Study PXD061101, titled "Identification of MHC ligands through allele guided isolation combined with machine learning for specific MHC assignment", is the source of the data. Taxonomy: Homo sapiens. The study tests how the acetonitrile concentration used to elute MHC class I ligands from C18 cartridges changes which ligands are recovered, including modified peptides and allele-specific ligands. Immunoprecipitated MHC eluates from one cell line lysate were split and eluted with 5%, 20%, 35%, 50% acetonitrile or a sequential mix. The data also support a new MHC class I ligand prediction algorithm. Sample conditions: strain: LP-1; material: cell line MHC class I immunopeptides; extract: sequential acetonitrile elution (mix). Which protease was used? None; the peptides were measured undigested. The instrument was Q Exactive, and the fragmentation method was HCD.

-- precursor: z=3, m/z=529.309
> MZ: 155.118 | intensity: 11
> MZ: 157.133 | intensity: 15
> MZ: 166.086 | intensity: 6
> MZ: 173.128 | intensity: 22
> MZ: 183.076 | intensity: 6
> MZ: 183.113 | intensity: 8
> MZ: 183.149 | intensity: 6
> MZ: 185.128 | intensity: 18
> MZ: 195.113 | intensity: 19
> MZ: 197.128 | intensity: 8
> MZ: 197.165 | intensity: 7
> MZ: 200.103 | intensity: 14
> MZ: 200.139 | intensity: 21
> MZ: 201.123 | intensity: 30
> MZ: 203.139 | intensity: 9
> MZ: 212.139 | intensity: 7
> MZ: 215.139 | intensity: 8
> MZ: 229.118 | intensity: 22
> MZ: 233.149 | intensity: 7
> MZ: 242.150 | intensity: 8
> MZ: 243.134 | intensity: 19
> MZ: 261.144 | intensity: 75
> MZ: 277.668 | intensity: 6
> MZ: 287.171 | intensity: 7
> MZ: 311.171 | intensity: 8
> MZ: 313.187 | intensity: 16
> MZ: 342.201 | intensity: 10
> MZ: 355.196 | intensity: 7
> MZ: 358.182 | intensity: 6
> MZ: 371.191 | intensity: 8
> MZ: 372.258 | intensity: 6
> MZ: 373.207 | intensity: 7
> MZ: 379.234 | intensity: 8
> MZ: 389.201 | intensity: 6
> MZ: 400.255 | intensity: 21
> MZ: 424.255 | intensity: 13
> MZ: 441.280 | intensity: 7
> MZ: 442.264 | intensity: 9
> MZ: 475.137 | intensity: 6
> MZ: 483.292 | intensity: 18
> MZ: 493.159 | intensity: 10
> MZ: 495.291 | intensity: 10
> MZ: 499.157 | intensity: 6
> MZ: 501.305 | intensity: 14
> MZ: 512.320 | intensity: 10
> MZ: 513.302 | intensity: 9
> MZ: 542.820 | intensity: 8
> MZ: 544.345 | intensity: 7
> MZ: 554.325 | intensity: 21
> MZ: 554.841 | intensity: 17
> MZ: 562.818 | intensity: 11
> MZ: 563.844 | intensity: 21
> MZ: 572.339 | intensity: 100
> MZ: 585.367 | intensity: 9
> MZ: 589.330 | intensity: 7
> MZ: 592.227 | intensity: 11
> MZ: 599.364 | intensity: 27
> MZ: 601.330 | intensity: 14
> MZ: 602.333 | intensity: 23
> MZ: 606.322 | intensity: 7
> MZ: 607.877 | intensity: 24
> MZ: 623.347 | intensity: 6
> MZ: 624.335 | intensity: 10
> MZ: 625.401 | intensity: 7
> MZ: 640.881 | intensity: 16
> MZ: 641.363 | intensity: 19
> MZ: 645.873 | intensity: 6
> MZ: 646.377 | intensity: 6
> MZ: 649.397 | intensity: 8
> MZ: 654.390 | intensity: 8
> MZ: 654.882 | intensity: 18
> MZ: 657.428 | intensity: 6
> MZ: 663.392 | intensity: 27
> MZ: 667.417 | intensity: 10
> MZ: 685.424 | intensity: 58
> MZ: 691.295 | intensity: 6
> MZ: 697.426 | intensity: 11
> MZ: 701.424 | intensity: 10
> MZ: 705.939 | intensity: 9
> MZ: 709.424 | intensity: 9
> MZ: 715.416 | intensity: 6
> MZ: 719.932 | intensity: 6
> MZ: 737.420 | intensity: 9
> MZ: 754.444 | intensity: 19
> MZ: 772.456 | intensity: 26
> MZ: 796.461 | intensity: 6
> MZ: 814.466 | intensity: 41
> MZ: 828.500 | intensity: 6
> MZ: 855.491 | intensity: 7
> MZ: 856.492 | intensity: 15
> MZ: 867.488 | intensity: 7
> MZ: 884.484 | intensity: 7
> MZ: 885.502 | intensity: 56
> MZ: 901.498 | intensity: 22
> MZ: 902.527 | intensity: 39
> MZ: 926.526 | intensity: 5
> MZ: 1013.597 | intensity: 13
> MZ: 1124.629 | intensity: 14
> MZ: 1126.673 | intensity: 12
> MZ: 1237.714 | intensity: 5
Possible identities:
  KASITALEAKIAQLE (confidence 0.99)
Modified residues: none; Theoretical neutral mass: 1584.9087 Da; Cleavages seen: 13 of 14; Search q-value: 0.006; Organism: Homo sapiens; Precursor neutral mass: 1584.905 Da; Order taken from the database: K1-A2
Peaks accounted for:
- y2, 261.14
- y3, 389.20
- y6, 701.42
- y7, 772.46
- y8, 901.50
- b2, 200.14
- b3, 287.17
- b4, 400.26
- b5, 501.31
- b6, 572.34
- b7, 685.42
- b8, 814.47
- b9, 885.50
- b10, 1013.60
- b11, 1126.67
- b11^2, 563.84
- b12^2, 599.36
- b13^2, 663.39
- b14^2, 719.93
- y2-H2O, 243.13
- y3-H2O, 371.19
- y7-H2O, 754.44
- b2-NH3, 183.11
- b5-H2O, 483.29
- b5-H2O^2, 242.15
- b6-H2O, 554.33
- b6-H2O^2, 277.67
- b7-H2O, 667.42
- b8-H2O, 796.46
- b9-H2O, 867.49
- b11-H2O^2, 554.84
- b13-H2O^2, 654.39
- b13-NH3^2, 654.88
- a4, 372.26
- a6, 544.35
- a7, 657.43
- int(AL-CO), 157.13
- int(SI-CO), 173.13
- int(AL), 185.13
- int(IT-H2O), 197.13
- int(AQ), 200.10
- int(SI), 201.12
- int(IT), 215.14
- int(IAQ), 313.19
- int(ASIT), 373.21
- int(KIAQ), 441.28
- int(LEAK), 442.26